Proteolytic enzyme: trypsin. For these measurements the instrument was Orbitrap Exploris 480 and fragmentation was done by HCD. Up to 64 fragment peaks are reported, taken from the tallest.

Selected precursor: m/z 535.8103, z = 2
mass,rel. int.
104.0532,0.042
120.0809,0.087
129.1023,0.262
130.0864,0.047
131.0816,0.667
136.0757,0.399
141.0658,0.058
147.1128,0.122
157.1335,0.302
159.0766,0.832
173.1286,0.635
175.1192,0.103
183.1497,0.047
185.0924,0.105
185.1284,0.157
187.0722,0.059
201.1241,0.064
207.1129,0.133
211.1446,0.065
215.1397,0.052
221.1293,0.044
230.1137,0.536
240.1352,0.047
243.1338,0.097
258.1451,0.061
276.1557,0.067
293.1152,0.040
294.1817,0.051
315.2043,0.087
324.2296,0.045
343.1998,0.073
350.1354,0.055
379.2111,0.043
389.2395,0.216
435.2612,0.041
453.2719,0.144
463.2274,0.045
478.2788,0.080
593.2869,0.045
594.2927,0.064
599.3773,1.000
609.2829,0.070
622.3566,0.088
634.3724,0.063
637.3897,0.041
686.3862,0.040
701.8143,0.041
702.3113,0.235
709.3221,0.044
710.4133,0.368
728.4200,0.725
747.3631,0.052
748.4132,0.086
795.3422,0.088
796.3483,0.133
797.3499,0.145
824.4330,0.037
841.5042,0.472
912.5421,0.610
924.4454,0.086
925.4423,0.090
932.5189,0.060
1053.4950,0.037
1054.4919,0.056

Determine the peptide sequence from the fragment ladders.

The precursor's neutral mass is 1069.606 Da, given m/z 535.8103 and charge 2+.

The y ladder begins at 19.018 (water plus a proton) and is read from the C-terminus:
y1 147.1128: +128.0950 = K
y2 276.1557: +129.0429 = E
y3 389.2395: +113.0838 = L/I
y5 599.3773: +210.1378 = possibly L/I + P (order not shown)
y6 728.4200: +129.0427 = E
y7 841.5042: +113.0842 = L/I
y8 912.5421: +71.0379 = A
Delta mass, final y ion to intact peptide (MH+): 158.07 = possibly A + S, or G + T (order not shown)

Reading from the N-terminal end, the b series starts at a proton (1.007):
b2 159.0766: +158.0693 = possibly A + S, or G + T (order not shown)
b3 230.1137: +71.0371 = A
b4 343.1998: +113.0861 = L/I

Result: <158.0693>ALE<210.1378>LEK, incomplete where a mass is shown. L stands for leucine or isoleucine, which have the same mass.

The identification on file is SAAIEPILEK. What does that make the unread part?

- SA: calculated 158.069, observed 158.0693
- PI: calculated 210.137, observed 210.1378
Calculated mass 1069.602 Da; observed 1069.606 Da.

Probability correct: 0.99
Annotation: 147.1128 is y1 | 276.1557 is y2 | 389.2395 is y3 | 599.3773 is y5 | 728.4200 is y6 | 841.5042 is y7 | 912.5421 is y8 | 159.0766 is b2 | 230.1137 is b3 | 343.1998 is b4 | 129.1023 is y1-H2O | 130.0864 is y1-NH3 | 258.1451 is y2-H2O | 710.4133 is y6-H2O | 141.0658 is b2-H2O | 131.0816 is a2 | 315.2043 is a4 | 157.1335 is AI-CO internal | 183.1497 is PI-CO internal | 185.1284 is AI internal | 211.1446 is PI internal | 215.1397 is IE-CO internal | 243.1338 is IE internal | 324.2296 is PIL internal | 453.2719 is IEPI internal
Likely interfering peptide: GTYNGVVGFR (2+, m/z 535.28): 175.1192 is y1 | 379.2111 is y3 | 478.2788 is y4 | 634.3724 is y6 | 748.4132 is y7